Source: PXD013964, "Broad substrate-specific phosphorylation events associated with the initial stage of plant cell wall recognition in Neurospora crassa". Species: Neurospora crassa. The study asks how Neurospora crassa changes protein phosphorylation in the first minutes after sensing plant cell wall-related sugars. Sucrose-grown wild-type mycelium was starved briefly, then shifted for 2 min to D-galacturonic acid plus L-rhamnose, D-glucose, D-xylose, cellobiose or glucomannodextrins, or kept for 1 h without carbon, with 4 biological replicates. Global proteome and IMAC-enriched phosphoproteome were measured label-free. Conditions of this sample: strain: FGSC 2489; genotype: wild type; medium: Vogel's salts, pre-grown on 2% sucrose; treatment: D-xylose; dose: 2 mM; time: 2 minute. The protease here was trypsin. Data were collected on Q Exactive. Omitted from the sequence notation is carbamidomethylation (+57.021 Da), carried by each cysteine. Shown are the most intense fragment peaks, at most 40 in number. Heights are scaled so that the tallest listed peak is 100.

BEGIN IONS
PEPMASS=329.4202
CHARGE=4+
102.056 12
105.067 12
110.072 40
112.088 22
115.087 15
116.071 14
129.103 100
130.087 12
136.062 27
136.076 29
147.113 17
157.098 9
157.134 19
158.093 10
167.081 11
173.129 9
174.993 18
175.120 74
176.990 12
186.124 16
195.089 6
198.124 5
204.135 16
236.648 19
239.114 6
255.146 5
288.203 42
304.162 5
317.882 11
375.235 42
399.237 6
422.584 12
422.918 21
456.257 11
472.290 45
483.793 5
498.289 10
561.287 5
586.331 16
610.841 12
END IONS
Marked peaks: y1 +R 175.120, y2 +L 288.203, y3 +S 375.235, y4 +P 472.290, y4²⁺ 236.648, y5 +N 586.331, y1-NH3 158.093, imm. H 110.072, imm. R-NH3 112.088
Candidates:
  SQM[+15.9949]THKNPSLR (firm)
Calculated mass: 1313.6510 Da; Mass error: +0.5 ppm; Bond coverage: 5 of 10; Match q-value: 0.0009; Source protein: Adenylyl cyclase-associated protein (NCU08008, Q7SAN3); Location: 320-330; Measured neutral mass: 1313.652 Da; Order taken from the database: S1-K6